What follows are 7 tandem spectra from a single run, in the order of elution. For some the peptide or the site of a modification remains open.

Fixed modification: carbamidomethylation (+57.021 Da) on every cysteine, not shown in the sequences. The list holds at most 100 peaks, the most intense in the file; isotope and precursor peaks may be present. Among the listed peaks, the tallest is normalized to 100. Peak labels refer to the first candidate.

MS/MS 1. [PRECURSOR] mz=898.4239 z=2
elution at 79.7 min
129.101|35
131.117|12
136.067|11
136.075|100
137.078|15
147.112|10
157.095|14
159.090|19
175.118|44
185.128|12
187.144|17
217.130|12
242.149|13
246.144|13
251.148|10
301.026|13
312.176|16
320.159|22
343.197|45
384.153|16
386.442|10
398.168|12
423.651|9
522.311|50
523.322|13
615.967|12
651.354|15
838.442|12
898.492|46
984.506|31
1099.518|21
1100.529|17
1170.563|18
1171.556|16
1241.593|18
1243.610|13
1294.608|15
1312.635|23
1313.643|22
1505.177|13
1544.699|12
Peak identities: 129.101 a_2, 136.075 immonium Y, 137.078 immonium Y M+1, 157.095 b_2, 159.090 immonium W, 175.118 y_1, 251.148 internal LH, 312.176 y_2, 320.159 b_3, 384.153 internal GYY, 398.168 internal YYA, 522.311 y_4, 651.354 y_5, 984.506 y_7, 1099.518 y_8, 1100.529 y_8 M+1, 1170.563 y_9, 1241.593 y_10, 1312.635 y_11, 1313.643 y_11 M+1
Call: VGYYAAADFWEPLHR selected as M+1
Estimated confidence: probable
Could also be: -
Chemical formula: C86H115N21O22 | Monoisotopic mass: 1793.8526 Da | Explained intensity: 61% | Cleavages seen: 11 of 14 | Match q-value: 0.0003 | Protein match: Putative 2-deoxycytidine 5-triphosphate deaminase (NITMOv2_4080, A0A0K2GHY9) | Location: 247-261

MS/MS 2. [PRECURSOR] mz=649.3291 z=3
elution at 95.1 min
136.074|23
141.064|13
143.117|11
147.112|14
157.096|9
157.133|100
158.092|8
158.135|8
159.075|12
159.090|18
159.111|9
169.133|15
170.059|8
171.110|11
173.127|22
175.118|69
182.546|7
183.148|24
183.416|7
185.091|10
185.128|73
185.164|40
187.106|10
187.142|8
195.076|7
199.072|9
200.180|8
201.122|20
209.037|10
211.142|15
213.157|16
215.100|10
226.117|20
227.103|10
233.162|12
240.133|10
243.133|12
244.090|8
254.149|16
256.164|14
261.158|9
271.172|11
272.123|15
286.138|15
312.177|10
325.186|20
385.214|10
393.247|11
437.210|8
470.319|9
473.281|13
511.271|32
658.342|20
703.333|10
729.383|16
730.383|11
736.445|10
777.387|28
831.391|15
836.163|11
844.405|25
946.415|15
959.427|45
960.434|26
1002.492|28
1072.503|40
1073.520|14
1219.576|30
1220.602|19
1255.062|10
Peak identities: 141.064 internal AS-18, 143.117 internal LG-28, 157.133 a_2, 158.092 y_1-17, 158.135 a_2 M+1, 159.075 internal AS, 171.110 internal LG, 173.127 internal SL-28, 175.118 y_1, 185.128 b_2, 187.106 internal DV-28, 201.122 internal SL, 215.100 internal DV, 233.162 internal FI-28, 256.164 b_3, 261.158 internal FI, 272.123 internal GDV, 286.138 internal LGD, 312.177 y_2, 325.186 b_4-18, 511.271 y_5, 658.342 y_6, 729.383 y_7, 730.383 y_7 M+1, 844.405 y_8, 959.427 y_9, 960.434 y_9 M+1, 1072.503 y_10, 1219.576 y_11
Call: ALASLGDVFIN[Deamidated]DAFGAAHR
Estimated confidence: confident
Could also be: -
Chemical formula: C87H132N24O27 | Monoisotopic mass: 1944.9694 Da | Explained intensity: 56% | Cleavages seen: 11 of 18 | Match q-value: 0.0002 | Protein match: Phosphoglycerate kinase (pgk, A0A0K2G913) | Location: 136-154

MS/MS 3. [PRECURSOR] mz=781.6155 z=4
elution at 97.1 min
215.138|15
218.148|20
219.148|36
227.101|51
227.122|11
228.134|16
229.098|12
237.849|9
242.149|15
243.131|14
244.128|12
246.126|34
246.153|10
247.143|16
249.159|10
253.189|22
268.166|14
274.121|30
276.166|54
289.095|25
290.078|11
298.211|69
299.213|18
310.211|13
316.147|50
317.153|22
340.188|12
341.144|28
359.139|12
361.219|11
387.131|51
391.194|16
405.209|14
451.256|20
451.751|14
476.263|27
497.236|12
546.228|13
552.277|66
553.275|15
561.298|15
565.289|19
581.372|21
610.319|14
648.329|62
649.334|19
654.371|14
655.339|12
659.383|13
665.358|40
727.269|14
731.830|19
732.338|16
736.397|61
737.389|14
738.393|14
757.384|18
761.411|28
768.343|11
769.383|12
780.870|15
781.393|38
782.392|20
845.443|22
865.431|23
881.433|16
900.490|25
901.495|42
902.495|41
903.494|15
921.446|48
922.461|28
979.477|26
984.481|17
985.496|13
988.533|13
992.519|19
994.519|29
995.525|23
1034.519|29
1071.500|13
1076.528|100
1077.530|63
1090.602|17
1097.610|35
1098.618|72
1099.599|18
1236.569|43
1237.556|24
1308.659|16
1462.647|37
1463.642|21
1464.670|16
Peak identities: 276.166 y_2, 289.095 internal CGA, 298.211 b_3, 299.213 b_3 M+1, 341.144 internal PNE, 387.131 internal PEC, 405.209 y_3, 552.277 y_4, 553.275 y_4 M+1, 648.329 y_5-17, 649.334 y_5-17 M+1, 665.358 y_5, 727.269 internal PECPNE, 731.830 y_12^2, 732.338 y_12^2 M+1, 736.397 y_6, 865.431 y_7, 979.477 y_8, 1076.528 y_9, 1077.530 y_9 M+1, 1236.569 y_10, 1462.647 y_12, 1463.642 y_12 M+1
Call: ALLITAECINCGACLPECPNEAIFETR selected as M+1
Estimated confidence: probable
Could also be: -
Chemical formula: C131H212N36O44S4 | Monoisotopic mass: 3121.4341 Da | Explained intensity: 38% | Cleavages seen: 11 of 26 | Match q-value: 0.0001 | Protein match: Putative ferredoxin-like protein YfhL (yfhL, A0A0K2GAZ5) | Location: 2-28

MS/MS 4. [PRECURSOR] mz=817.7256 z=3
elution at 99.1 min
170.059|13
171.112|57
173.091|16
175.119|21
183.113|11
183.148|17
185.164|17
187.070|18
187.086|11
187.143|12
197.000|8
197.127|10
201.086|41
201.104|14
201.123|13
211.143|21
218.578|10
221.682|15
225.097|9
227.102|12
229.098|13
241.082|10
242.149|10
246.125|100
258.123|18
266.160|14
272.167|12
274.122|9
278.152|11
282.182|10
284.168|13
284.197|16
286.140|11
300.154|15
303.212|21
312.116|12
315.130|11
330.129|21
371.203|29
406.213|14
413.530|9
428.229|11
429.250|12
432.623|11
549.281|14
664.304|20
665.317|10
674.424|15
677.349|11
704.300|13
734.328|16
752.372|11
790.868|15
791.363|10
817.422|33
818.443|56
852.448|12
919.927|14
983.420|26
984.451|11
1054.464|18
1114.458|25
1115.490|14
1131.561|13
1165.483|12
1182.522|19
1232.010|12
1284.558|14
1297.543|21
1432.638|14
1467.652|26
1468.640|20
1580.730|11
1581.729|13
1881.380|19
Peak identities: 171.112 b_2, 284.197 internal LGI, 286.140 internal GID, 300.154 b_3, 303.212 y_2, 312.116 internal AEE-18, 315.130 internal DQA, 330.129 internal AEE, 371.203 internal LAW, 428.229 internal AWLG, 549.281 y_4, 664.304 y_5, 734.328 y_13^2, 790.868 y_14^2, 791.363 y_14^2 M+1, 983.420 y_8, 1054.464 y_9, 1165.483 y_10-17, 1182.522 y_10, 1297.543 y_11, 1467.652 y_13, 1580.730 y_14, 1581.729 y_14 M+1
Call: VAEEALAWLGIDQAGFDDMDRK selected as M+1
Estimated confidence: confident
Could also be: -
Chemical formula: C107H164N28O36S | Monoisotopic mass: 2449.1584 Da | Explained intensity: 33% | Cleavages seen: 11 of 21 | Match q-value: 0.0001 | Protein match: Holliday junction branch migration complex subunit RuvB (ruvB, A0A0K2G7E4) | Location: 244-265

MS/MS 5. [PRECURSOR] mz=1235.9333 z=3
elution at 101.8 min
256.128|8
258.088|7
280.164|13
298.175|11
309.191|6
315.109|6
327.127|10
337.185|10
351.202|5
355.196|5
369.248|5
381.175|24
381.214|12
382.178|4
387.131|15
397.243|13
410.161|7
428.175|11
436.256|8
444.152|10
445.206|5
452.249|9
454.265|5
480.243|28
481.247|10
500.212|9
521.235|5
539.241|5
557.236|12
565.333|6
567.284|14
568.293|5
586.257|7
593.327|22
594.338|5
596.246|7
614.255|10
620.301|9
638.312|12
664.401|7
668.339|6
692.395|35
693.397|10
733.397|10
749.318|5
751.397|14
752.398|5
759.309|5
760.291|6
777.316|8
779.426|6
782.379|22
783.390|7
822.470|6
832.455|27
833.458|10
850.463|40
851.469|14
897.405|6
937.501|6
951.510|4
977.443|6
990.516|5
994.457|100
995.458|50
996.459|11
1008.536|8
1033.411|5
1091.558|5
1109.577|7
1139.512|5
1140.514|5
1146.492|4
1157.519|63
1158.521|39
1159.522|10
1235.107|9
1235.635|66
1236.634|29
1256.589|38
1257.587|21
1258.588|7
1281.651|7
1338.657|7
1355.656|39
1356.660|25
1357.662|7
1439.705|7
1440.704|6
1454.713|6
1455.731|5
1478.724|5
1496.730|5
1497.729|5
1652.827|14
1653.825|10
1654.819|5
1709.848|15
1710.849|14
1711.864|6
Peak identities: 256.128 b_3, 258.088 internal PC, 280.164 internal PTV-18, 298.175 internal PTV, 315.109 internal GPC, 327.127 internal PDN, 355.196 internal GPTV, 381.175 internal PPGE, 381.214 y_3, 382.178 internal PPGE M+1, 387.131 internal PCE, 397.243 internal PTVV, 428.175 internal PDNT, 444.152 internal GPCE, 480.243 internal PPGEV, 481.247 internal PPGEV M+1, 500.212 internal PCEL, 521.235 b_6-18, 539.241 b_6, 557.236 internal PCELG, 567.284 y_4, 593.327 internal PPGEVL, 614.255 internal PDNTW, 620.301 b_7-18, 638.312 b_7, 668.339 y_5, 751.397 b_8, 752.398 b_8 M+1, 777.316 internal PDNTWY, 782.379 y_6, 822.470 a_9, 832.455 b_9-18, 833.458 b_9-18 M+1, 850.463 b_9, 851.469 b_9 M+1, 897.405 y_7, 937.501 b_10, 977.443 y_8-17, 990.516 b_11-18, 994.457 y_8, 995.458 y_8 M+1, 996.459 y_8 M+2, 1008.536 b_11, 1091.558 b_12-18, 1109.577 b_12, 1139.512 y_9-18, 1140.514 y_9-18 M+1, 1157.519 y_9, 1158.521 y_9 M+1, 1159.522 y_9 M+2, 1256.589 y_10, 1257.587 y_10 M+1, 1258.588 y_10 M+2, 1355.656 y_11, 1356.660 y_11 M+1, 1357.662 y_11 M+2, 1439.705 b_15, 1440.704 b_15 M+1, 1454.713 y_12, 1478.724 b_16-18, 1496.730 b_16, 1497.729 b_16 M+1, 1652.827 y_14, 1653.825 y_14 M+1, 1654.819 y_14 M+2, 1709.848 y_15, 1710.849 y_15 M+1, 1711.864 y_15 M+2
Call: GTPPGEVLVSATGCLGPCELGPTVVVYPDNTWYAK selected as M+1
Estimated confidence: confident
Could also be: -
Chemical formula: C166H254N40O52S2 | Monoisotopic mass: 3703.7902 Da | Explained intensity: 76% | Cleavages seen: 22 of 34 | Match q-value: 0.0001 | Protein match: 2Fe-2S Ferredoxin (NITMOv2_1739, A0A0K2GBB0) | Location: 44-78

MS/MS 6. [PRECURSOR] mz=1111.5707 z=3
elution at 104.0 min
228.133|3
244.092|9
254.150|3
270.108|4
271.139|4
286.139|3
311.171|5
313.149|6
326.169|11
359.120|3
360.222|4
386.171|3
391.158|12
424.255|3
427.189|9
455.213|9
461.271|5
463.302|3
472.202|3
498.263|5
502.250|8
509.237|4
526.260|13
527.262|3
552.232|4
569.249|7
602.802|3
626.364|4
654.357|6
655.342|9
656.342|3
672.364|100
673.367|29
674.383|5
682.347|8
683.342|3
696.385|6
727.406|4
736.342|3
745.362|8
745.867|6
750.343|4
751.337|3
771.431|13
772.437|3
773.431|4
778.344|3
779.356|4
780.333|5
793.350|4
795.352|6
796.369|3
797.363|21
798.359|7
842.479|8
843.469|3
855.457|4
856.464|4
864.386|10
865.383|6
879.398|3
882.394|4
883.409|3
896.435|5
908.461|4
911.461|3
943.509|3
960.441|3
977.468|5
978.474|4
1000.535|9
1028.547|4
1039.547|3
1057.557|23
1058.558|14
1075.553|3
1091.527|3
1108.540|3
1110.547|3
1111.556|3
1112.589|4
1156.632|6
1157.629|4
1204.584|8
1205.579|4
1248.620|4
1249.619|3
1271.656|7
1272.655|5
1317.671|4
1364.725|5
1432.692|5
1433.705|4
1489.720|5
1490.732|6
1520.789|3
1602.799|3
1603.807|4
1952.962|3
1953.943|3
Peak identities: 228.133 internal NL, 244.092 b_2, 311.171 internal VPN, 313.149 internal PNT, 326.169 internal PID, 359.120 internal DEN, 360.222 y_3, 391.158 b_3, 427.189 internal PNTN, 455.213 internal PIDE, 461.271 y_4, 472.202 internal IDEN, 526.260 internal PNTNV, 527.262 internal PNTNV M+1, 569.249 internal PIDEN, 654.357 y_6-18, 655.342 y_6-17, 656.342 y_6-17 M+1, 672.364 y_6, 673.367 y_6 M+1, 771.431 y_7, 772.437 y_7 M+1, 778.344 b_7-17, 795.352 b_7, 842.479 y_8, 864.386 b_8-18, 865.383 b_8-18 M+1, 882.394 b_8, 943.509 y_9, 977.468 b_9-18, 978.474 b_9-18 M+1, 1000.535 y_10, 1039.547 y_11-18, 1057.557 y_11, 1058.558 y_11 M+1, 1075.553 y_21-17^2, 1091.527 b_10-17, 1156.632 y_12, 1157.629 y_12 M+1, 1248.620 b_12-18, 1249.619 b_12-18 M+1, 1271.656 y_13, 1272.655 y_13 M+1, 1952.962 y_19
Call: NEFYGALSILGTIPIDENLDVGGTAVPNTNVK selected as M+1
Estimated confidence: confident
Could also be: -
Chemical formula: C148H235N37O50 | Monoisotopic mass: 3330.6984 Da | Explained intensity: 61% | Cleavages seen: 15 of 31 | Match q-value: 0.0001 | Protein match: Outer membrane protein beta-barrel domain-containing protein (NITMOv2_4554, A0A0K2GJ06) | Location: 46-77

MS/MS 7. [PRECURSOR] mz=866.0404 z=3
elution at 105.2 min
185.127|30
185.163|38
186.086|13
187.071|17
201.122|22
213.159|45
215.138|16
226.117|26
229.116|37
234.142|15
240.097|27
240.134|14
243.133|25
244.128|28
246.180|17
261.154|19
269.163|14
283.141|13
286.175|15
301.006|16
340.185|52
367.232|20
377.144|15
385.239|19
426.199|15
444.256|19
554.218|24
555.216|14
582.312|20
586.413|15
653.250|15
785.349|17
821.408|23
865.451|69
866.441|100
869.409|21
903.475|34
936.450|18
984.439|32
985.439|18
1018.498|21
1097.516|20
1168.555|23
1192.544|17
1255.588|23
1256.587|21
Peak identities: 240.097 b_2-18, 377.144 internal FGDG, 426.199 y_7-18^2, 554.218 b_5-18, 555.216 b_5-18 M+1, 869.409 y_7, 984.439 y_8, 985.439 y_8 M+1, 1097.516 y_9, 1168.555 y_10, 1255.588 y_11, 1256.587 y_11 M+1
Call: EQANEM[Oxidation]FGDGIMSAIDFSLDMEK selected as M+2
Estimated confidence: unlikely
Could also be: EQANEMFGDGIM[Oxidation]SAIDFSLDMEK selected as M+2 (unlikely)

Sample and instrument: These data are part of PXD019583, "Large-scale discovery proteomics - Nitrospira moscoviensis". organism=Nitrospira moscoviensis. Experimental condition: run type: fraction series; strain: M-1; genome: NZ_CP011801.1; material: cells; medium: NOB mineral salts medium with nitrite; setting: membrane bioreactor, steady state; extract: soluble protein fraction, high pH reversed-phase fractionated; fraction: high pH fraction 6. Proteins were digested with trypsin. Spectrometer: Q Exactive.